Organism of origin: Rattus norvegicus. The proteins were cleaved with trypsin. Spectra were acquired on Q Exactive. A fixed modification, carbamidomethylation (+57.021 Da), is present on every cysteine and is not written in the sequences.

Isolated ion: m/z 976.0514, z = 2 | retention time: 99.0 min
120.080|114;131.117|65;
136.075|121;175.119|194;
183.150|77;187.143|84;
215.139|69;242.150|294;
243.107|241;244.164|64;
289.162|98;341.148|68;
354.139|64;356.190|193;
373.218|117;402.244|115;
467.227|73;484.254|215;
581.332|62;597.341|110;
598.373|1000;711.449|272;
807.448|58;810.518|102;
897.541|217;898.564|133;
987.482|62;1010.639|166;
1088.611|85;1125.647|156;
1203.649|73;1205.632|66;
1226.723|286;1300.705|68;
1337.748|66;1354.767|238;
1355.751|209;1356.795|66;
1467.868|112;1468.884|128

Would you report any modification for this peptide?
No.

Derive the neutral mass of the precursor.
It is 1950.088 Da, since (m/z − 1.00728) × 2 gives that value.

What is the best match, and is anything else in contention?
1. IQNQLQTDLSVIPVINR, almost certain, 99%

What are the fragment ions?
175.12 y1, 289.16 y2, 402.24 y3, 598.37 y5, 711.45 y6, 810.52 y7, 897.54 y8, 1010.64 y9, 1125.65 y10, 1226.72 y11, 1354.77 y12, 1467.87 y13, 242.15 b2, 356.19 b3, 484.25 b4, 597.34 b5, 581.33 y5-NH3, 1337.75 y12-NH3, 467.23 b4-NH3, 243.11 internal QN, 1468.88 y13 13C